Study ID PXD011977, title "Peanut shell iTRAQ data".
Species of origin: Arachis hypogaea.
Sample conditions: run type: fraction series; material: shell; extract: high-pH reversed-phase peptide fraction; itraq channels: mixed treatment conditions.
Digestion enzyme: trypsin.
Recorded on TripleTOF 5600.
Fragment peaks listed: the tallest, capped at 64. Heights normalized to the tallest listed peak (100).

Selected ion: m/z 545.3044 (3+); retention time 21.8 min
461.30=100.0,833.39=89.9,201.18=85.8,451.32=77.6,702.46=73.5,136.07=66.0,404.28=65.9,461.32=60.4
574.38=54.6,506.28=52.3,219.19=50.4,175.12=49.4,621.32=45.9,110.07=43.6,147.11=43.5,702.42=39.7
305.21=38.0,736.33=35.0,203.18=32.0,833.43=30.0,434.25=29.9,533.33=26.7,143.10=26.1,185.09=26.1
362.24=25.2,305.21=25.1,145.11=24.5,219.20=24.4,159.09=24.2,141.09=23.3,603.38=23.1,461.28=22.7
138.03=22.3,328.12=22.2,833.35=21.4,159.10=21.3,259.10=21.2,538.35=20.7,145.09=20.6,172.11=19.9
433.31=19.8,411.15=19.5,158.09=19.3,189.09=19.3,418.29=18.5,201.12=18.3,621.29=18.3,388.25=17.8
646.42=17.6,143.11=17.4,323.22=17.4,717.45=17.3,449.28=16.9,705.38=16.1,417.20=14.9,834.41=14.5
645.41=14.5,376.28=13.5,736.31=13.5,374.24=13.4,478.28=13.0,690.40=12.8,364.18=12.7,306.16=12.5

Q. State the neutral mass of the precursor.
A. With 1.00728 as the proton mass, (m/z − 1.00728) × 3 = 1632.891 Da.

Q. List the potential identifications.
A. [iTRAQ8plex]-VGIAGVPDDTVMR (confidence 0.99)

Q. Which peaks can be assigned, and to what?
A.
175.12 → y1
306.16 → y2
328.12 → PDD internal
376.28 → a1
404.28 → b1
417.20 → y7^2
433.31 → a2
461.30 → b2
506.28 → y4
574.38 → b3
645.41 → b4
702.46 → b5
736.33 → y6
833.39 → y7

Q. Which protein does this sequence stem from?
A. Phosphoinositide phospholipase C (Ahy_B10g102637, A0A444X231), residues 519 to 531; it is shared, with other genes numbering 2.

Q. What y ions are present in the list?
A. y1, y2, y4, y6 and y7.